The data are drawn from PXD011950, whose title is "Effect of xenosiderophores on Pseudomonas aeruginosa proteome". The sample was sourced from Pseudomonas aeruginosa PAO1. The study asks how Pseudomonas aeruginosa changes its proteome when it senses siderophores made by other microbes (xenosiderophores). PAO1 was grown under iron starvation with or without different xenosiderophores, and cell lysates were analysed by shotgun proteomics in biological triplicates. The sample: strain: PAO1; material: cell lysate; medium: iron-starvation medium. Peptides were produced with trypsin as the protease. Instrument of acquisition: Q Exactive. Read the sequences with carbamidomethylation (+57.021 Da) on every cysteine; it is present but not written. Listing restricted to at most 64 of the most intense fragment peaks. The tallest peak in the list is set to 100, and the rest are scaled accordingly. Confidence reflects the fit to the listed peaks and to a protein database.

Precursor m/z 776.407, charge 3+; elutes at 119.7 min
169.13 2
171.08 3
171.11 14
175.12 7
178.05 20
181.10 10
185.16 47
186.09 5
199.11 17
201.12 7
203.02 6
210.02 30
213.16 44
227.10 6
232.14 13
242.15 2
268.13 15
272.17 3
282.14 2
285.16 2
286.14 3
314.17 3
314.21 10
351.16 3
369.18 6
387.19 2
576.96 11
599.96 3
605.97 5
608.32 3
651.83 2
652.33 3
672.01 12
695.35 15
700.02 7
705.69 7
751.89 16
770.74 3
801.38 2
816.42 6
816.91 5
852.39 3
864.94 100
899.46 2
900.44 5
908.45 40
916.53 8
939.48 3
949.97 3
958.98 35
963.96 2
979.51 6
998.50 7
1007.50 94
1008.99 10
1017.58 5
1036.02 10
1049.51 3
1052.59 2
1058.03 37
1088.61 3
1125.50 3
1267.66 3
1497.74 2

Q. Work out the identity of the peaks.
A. y1 +R (175.12), y2 +G (232.14), y3++ +E (181.10), y10++ (608.32), y11++ +S (651.83), y12++ +S (695.35), y13++ +L (751.89), y14++ +E (816.42), y15++ +P (864.94), y16++ +S (908.45), y17++ +T (958.98), y18++ +P (1007.50), y18+++ (672.01), y19++ +T (1058.03), y19+++ (705.69), b2 +LV (213.16), b3 +T (314.21), y16-H2O++ (899.46), y17-H2O++ (949.97), y18-H2O++ (998.50), y19-NH3++ (1049.51), a2 (185.16), p-NH3+++ (770.74), int(TP-CO) (171.11), int(TP) (199.11), int(VT) (201.12), int(PE) (227.10), int(PTS-H2O) (268.13), int(PTS) (286.14), int(TPTS) (387.19), y11++ M+1 (652.33)

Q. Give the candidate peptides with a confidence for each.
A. LVTPTSPELSSGFTFFRVEGR
Probability: 0.99